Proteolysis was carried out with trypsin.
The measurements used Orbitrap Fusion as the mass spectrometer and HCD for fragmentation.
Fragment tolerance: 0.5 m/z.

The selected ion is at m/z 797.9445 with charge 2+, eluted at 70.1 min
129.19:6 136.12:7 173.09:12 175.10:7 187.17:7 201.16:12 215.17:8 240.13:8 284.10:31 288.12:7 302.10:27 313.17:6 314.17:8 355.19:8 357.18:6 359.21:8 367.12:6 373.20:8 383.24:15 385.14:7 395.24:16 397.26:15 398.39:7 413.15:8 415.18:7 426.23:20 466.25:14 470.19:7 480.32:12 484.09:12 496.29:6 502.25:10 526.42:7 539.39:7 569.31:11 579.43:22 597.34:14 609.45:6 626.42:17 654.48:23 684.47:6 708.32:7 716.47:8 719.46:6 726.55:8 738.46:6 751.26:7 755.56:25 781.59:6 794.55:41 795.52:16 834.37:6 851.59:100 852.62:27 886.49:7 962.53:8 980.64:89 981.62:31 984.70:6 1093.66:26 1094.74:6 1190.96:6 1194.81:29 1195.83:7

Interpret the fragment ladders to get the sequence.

Taking the precursor at m/z 797.9445 with its charge of 2+, we get a neutral mass of 1593.874 Da.

y-ion series, C-terminus onward, starting at 19.018 (water plus a proton):
y1 175.10: +156.08 = R
y2 288.12: +113.02 = L/I
y3 359.21: +71.09 = A
y5 569.31: +210.10 = a gap, perhaps L/I + P
y6 626.42: +57.11 = G
y8 794.55: +168.13 = a gap, perhaps A + P
y9 851.59: +57.04 = G
y10 980.64: +129.05 = E
y11 1093.66: +113.02 = L/I
y12 1194.81: +101.15 = T
Taking the last y ion from MH+ leaves 400.07 = a gap (residues unknown)

b series, N-terminal residue first, counted from a proton (1.007):
b2 201.16: +200.15 = a gap, perhaps A + E, or L/I + S, or T + V
b3 302.10: +100.94 = T
b5 502.25: +200.15 = a gap, perhaps A + E, or L/I + S, or T + V

b 302.10 plus y 1194.81 differs from the neutral mass plus two protons by 98.98 = V

Together the steps give <200.15>TVTLEG<168.13>G<210.10>ALR, with each open stretch written as its mass. Read L as L or I.

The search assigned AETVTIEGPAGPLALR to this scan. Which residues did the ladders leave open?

200.15 = AE (calculated 200.080)
168.13 = PA (calculated 168.090)
210.10 = PL (calculated 210.137)
Calculated mass 1593.873 Da; observed 1593.874 Da.

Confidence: firm
Fragment assignments:
a2: 173.09
y1: 175.10
b2: 201.16
b3-18: 284.10
y2: 288.12
b3: 302.10
y3: 359.21
a4: 373.20
b4-18: 383.24
y9(2+): 426.23
b5: 502.25
y5: 569.31
b6-18: 597.34
y6-17: 609.45
y6: 626.42
a7: 716.47
b7-18: 726.55
y8: 794.55
y8 isotope: 795.52
y9: 851.59
y9 isotope: 852.62
y10-18: 962.53
y10: 980.64
y10 isotope: 981.62
y11: 1093.66
y11 isotope: 1094.74
y12: 1194.81
y12 isotope: 1195.83